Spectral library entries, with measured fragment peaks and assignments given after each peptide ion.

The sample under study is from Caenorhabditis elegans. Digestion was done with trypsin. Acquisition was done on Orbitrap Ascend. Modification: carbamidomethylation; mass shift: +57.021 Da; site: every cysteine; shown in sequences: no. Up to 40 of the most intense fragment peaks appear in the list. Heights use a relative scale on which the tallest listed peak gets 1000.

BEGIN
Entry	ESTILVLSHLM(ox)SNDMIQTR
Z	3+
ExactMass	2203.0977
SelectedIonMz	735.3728
n,peak_mz,I(rel),Ion
1,887.453,1000,y15++
2,830.911,768,y14++
3,781.376,599,y13++
4,413.203,432,b4-H2O+
5,724.834,345,y12++
6,300.119,333,b3-H2O+
7,964.452,287,y8+
8,385.208,265,
9,1047.488,244,y9-CH4SO+
10,681.319,234,y11++
11,944.496,226,y16++ iso1
12,1111.488,224,y9+
13,648.350,204,y5+
14,526.287,199,b5-H2O+
15,187.144,190,
16,855.453,183,y15-CH4SO++
17,652.846,178,
18,943.995,173,y16++
19,1224.571,172,y10+
20,1160.572,152,y10-CH4SO+
21,994.518,145,y17++
22,404.225,141,y3+
23,181.061,134,
24,338.182,122,internal LSH
25,171.076,118,
26,517.309,118,y4+
27,395.192,116,
28,282.108,110,
29,798.912,104,y14-CH4SO++
30,367.197,103,
31,349.187,99,
32,763.376,99,y6+
33,318.130,94,b3+
34,225.098,94,internal SH
35,264.098,92,
36,199.071,91,b2-H2O+
37,175.119,91,y1+
38,550.335,88,
39,110.071,88,imm H
40,169.133,78,
END
Reliability: secure